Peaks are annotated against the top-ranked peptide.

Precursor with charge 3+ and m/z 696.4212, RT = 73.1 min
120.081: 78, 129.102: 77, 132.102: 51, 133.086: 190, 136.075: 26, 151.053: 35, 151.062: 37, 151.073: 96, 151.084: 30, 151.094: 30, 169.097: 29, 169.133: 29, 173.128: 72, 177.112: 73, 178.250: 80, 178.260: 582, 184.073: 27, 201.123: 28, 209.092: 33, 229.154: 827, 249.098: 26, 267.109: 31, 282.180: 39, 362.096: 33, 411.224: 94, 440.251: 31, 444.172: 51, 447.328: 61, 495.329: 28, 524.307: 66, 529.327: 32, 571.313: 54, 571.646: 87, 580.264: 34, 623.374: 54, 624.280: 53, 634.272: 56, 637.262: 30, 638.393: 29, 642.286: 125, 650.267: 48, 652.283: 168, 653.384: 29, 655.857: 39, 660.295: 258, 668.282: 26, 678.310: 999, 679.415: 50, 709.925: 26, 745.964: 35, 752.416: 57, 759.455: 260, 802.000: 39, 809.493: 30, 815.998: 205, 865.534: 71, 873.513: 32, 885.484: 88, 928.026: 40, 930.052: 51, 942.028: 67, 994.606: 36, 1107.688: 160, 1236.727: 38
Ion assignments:
132.10,y(1)
229.15,y(2)
495.33,b(5)
994.61,b(10)
1107.69,b(11)
638.39,b(13) 2+
759.46,b(15) 2+
816.00,b(16) 2+
865.53,b(17) 2+
930.05,b(18) 2+
169.13,a(2)
282.18,internal-IPA
411.22,internal-PALE
524.31,internal-PALEL
623.37,internal-PALELV
Ranking:
1) VPAKVASKNVIPALELVEPI [0.90]
Modified residues: none | Molecular formula: C97H167N23O27 | Theoretical neutral mass: 2086.2402 Da | Error: +0.8 ppm | Intensity explained: 32% | Bond coverage: 9 of 19 | From protein: Prosaposin (PSAP, P07602) | Position in protein: 283-302 | Stretches of unproven order: V1-V5, A6-V10, P12-A13, L14-E15

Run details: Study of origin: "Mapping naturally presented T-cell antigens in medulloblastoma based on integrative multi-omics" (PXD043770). The specimen is from Homo sapiens. Undigested sample; no protease applied. Setup: Orbitrap Fusion Lumos, HCD.